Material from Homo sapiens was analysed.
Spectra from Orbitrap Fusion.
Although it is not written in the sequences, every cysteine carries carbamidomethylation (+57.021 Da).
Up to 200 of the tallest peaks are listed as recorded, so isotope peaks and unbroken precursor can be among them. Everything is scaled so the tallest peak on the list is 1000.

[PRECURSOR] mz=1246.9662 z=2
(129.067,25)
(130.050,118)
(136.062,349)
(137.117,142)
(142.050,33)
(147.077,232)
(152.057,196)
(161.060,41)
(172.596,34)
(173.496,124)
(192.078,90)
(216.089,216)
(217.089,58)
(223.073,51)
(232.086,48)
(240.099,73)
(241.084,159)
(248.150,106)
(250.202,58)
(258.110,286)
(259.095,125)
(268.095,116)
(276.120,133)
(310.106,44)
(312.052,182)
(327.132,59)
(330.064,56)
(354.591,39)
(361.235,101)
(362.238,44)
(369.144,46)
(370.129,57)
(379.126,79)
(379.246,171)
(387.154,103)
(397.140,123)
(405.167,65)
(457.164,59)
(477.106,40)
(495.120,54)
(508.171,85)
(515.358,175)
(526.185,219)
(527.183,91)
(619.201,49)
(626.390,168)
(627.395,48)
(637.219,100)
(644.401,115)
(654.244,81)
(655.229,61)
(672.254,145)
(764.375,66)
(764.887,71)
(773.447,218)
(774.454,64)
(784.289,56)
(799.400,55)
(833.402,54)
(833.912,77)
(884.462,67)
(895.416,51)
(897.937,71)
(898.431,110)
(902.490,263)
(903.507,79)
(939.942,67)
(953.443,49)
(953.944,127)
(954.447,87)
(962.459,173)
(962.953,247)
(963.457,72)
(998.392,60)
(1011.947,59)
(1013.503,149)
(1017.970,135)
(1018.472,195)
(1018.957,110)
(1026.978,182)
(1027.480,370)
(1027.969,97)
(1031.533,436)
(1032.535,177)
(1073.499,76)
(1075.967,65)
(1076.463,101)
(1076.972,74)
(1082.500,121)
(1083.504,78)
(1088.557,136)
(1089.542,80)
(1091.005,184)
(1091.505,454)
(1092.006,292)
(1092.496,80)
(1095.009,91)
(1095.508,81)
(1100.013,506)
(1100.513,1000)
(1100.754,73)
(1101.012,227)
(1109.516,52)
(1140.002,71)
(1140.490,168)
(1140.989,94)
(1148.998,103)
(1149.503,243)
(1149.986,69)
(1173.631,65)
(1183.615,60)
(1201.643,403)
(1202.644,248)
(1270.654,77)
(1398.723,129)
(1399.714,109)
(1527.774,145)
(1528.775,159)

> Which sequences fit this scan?
1) K(+8)LEK(+8)EEEEGIS(ph)QES(ph)S(ph)EEEQ (very strong, 99%)

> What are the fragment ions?
1031.533 -> b8; 1201.643 -> b10; 258.110 -> y2-H2O; 902.490 -> b7; 1202.644 -> b10 isotope; 147.077 -> y1; 773.447 -> b6; 1032.535 -> b8 isotope; 515.358 -> b4; 379.246 -> b3; 626.390 -> b5-H2O; 1528.775 -> b13-H3PO4 isotope; 1527.774 -> b13-H3PO4; 1088.557 -> b9; 276.120 -> y2; 1398.723 -> b12-H3PO4; 259.095 -> y2-NH3; 130.050 -> y1-NH3; 644.401 -> b5; 1399.714 -> b12-H3PO4 isotope; 387.154 -> y3-H2O; 361.235 -> b3-H2O; 1089.542 -> b9 isotope; 903.507 -> b7 isotope; 1270.654 -> b11-H3PO4; 1173.631 -> a10; 405.167 -> y3; 774.454 -> b6 isotope; 250.202 -> b2; 627.395 -> b5-H2O isotope; 362.238 -> b3-H2O isotope; 129.067 -> y1-H2O

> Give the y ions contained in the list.
y1, y2 and y3.

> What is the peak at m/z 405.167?
Peak at m/z 405.167, assigned y3: the last 3 residues (EEQ), charge 1+.

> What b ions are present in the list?
b2, b3, b4, b5, b6, b7, b8, b9 and b10.